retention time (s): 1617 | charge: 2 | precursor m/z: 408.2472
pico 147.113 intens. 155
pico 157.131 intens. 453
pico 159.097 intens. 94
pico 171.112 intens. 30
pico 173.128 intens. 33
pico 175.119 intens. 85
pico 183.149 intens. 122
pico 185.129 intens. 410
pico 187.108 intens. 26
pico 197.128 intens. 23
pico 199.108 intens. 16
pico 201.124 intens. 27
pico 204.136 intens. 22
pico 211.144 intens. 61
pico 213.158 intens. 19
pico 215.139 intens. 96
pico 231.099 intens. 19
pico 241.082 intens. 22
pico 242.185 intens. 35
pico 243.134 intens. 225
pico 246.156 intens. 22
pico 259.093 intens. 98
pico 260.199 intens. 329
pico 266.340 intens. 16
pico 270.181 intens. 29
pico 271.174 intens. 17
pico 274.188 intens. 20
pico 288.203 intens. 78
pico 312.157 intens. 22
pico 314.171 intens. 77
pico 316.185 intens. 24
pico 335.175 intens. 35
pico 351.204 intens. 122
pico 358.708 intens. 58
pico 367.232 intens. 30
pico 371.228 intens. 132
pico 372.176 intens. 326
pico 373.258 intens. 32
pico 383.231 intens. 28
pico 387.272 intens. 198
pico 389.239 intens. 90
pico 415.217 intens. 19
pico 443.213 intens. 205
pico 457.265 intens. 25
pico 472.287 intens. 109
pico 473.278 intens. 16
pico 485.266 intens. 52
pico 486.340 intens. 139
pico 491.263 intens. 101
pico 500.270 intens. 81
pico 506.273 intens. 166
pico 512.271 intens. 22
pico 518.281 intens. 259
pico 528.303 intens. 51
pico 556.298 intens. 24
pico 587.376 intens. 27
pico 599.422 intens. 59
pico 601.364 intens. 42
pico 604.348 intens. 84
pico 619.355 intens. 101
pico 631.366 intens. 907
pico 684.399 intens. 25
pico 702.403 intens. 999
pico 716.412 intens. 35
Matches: {"LALEEIK": 0.99}
PTMs: none; Formula: C37H66N8O12; Calculated mass: 814.4800 Da; Cleavages seen: 6 of 6; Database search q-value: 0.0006; Observed mass: 814.480 Da
Ions assigned: [(147.113, "y1"), (157.131, "a2"), (185.129, "b2"), (215.139, "int. LE-28"), (231.099, "int. EE-28"), (241.082, "int. EE-18"), (242.185, "y2-18"), (243.134, "int. LE"), (259.093, "int. EE"), (260.199, "y2"), (314.171, "int. ALE"), (316.185, "y5^2"), (371.228, "y3-18"), (372.176, "int. LEE"), (389.239, "y3"), (443.213, "int. ALEE"), (500.270, "y4-18"), (518.281, "y4"), (528.303, "a5"), (556.298, "b5"), (631.366, "y5"), (684.399, "y6-18"), (702.403, "y6")]

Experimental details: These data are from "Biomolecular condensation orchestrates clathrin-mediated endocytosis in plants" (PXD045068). The origin of the sample is Arabidopsis thaliana. Sample details: strain: PSB-D; material: cell suspension culture. Protein cleavage by trypsin. Data were collected on Q Exactive.